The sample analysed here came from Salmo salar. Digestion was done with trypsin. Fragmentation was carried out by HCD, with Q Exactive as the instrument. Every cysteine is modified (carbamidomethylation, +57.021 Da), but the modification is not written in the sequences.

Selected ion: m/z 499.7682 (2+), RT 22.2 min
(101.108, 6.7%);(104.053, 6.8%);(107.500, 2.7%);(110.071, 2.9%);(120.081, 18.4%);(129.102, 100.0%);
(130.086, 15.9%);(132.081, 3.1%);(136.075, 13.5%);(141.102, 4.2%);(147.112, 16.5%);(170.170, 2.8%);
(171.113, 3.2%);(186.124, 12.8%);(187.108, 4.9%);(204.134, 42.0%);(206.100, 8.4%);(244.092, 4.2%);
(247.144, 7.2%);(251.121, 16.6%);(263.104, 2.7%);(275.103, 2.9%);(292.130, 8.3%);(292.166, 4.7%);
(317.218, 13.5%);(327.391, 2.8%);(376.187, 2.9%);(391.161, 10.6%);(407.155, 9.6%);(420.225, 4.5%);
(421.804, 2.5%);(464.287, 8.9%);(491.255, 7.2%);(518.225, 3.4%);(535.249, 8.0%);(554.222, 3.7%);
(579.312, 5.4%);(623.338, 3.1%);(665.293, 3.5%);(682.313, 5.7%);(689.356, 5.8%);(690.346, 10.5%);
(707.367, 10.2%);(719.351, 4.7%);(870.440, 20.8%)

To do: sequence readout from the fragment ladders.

The precursor m/z of 499.7682 at charge 2+ translates to a neutral mass of 997.522 Da.

With water plus a proton (19.018) as the starting point, the y ladder from the C-terminus reads:
y1 147.112: +128.094 = K
y2 204.134: +57.022 = G
y3 317.218: +113.084 = L/I
y4 464.287: +147.069 = F
y5 579.312: +115.025 = D
y6 707.367: +128.055 = Q
y7 870.440: +163.073 = Y
Step from the last y ion to MH+: 128.09 = K

Starting from a proton (1.007), the b series reads from the N-terminus:
b2 292.166: +291.159 = a gap that could be K + Y
b3 420.225: +128.059 = Q
b4 535.249: +115.024 = D
b5 682.313: +147.064 = F
Going from the last b ion to the whole peptide (MH+ minus water): 298.21 = unidentified residues

Record: peptide KYQDFLGK, matched; mass 997.523 Da, calculated. The mass differences alone cannot distinguish L from I.

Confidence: confident, 99%
Matched peaks: 101.108 [a1], 120.081 [immonium F], 129.102 [y1-H2O], 130.086 [y1-NH3], 136.075 [immonium Y], 147.112 [y1], 171.113 [int. LG], 186.124 [y2-H2O], 187.108 [y2-NH3], 204.134 [y2], 244.092 [int. QD], 263.104 [int. DF], 292.130 [int. YQ], 292.166 [b2], 317.218 [y3], 376.187 [int. DFL], 391.161 [int. QDF], 407.155 [int. YQD], 420.225 [b3], 464.287 [y4], 491.255 [parent-NH3++], 518.225 [b4-NH3], 535.249 [b4], 554.222 [int. YQDF], 579.312 [y5], 665.293 [b5-NH3], 682.313 [b5], 689.356 [y6-H2O], 690.346 [y6-NH3], 707.367 [y6], 870.440 [y7]